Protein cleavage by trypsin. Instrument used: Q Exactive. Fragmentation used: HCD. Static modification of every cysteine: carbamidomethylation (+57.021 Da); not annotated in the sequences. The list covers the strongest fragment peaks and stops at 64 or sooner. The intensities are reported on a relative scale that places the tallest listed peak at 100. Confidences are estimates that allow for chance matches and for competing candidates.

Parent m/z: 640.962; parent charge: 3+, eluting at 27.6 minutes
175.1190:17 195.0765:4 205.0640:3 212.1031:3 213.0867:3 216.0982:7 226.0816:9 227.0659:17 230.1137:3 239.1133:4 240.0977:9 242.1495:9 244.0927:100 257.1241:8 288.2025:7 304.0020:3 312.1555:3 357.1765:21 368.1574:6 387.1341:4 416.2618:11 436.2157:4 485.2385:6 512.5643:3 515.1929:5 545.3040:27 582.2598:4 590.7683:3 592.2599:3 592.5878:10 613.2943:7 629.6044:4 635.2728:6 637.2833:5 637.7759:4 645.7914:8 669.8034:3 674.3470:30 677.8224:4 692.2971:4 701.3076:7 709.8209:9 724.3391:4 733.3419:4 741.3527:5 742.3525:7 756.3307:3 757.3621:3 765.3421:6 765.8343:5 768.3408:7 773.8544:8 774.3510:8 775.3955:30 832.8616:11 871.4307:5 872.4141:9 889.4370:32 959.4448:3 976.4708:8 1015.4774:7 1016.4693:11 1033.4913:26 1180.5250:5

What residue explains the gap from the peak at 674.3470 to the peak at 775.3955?
It works out to 101.0485, which fits threonine (T) (residue mass 101.0477).

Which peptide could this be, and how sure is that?
DQIQQQM(+15.99)GSNTEEQIR
P(correct): 0.99

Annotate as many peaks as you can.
[(175.1190, "y1"), (205.0640, "int M(+15.99)G"), (216.0982, "a2"), (226.0816, "b2-H2O"), (227.0659, "b2-NH3"), (242.1495, "int QI"), (244.0927, "b2"), (257.1241, "int QQ"), (288.2025, "y2"), (357.1765, "b3"), (416.2618, "y3"), (436.2157, "y7-H2O++"), (485.2385, "b4"), (545.3040, "y4"), (582.2598, "y10-NH3++"), (590.7683, "y10++"), (613.2943, "b5"), (645.7914, "y11-H2O++"), (674.3470, "y5"), (709.8209, "y12-H2O++"), (741.3527, "b6"), (773.8544, "y13-H2O++"), (774.3510, "y13-H2O++ iso1"), (775.3955, "y6"), (871.4307, "y7-H2O"), (872.4141, "y7-NH3"), (889.4370, "y7"), (959.4448, "y8-NH3"), (976.4708, "y8"), (1015.4774, "y9-H2O"), (1016.4693, "y9-NH3"), (1033.4913, "y9"), (1180.5250, "y10")]

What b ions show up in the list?
b2, b3, b4, b5 and b6.

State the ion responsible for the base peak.
You are looking at b2 at m/z 244.0927, which corresponds to the first 2 residues (DQ), charge 1+.